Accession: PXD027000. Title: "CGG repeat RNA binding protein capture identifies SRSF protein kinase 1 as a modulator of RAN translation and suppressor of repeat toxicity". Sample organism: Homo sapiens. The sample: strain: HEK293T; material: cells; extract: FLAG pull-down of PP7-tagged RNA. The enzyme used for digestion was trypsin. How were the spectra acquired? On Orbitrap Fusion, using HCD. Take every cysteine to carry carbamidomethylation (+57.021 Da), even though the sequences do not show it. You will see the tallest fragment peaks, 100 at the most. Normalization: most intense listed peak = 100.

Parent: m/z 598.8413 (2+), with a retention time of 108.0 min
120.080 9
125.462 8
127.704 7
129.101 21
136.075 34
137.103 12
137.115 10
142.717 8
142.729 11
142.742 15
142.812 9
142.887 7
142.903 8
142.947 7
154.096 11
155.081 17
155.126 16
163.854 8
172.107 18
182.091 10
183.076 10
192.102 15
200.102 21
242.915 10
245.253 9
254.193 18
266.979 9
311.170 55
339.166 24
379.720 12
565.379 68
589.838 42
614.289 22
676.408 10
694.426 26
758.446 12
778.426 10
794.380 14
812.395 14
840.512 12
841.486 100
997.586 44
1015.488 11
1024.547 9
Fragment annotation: {"Imm-F": 120.080, "y1-H2O": 137.115, "y1": 155.126, "a2": 172.107, "b2-H2O": 182.091, "b2-NH3": 183.076, "b2": 200.102, "y2": 254.193, "b4-NH3": 339.166, "y5": 565.379, "p-H2O^2": 589.838, "b6-H2O": 614.289, "y6-H2O": 676.408, "y6": 694.426, "b8-H2O": 812.395, "y7": 841.486, "y9": 997.586, "b10-H2O": 1024.547}
Call: QAGVFEPTIVK(+8)
Probability correct: 99%
Other contenders: none close
Mods: a heavy SILAC label on K11
Mass error: -1.0 ppm
Matched intensity: 57%
Bond coverage: 6 of 10
Protein: T-complex protein 1 subunit alpha (TCP1, P17987)
Protein positions: 500-510
Protein's organism: Homo sapiens
Measured neutral mass: 1195.668 Da
Residues whose order the peaks leave open: Q1-A2, G3-V4, P7-I9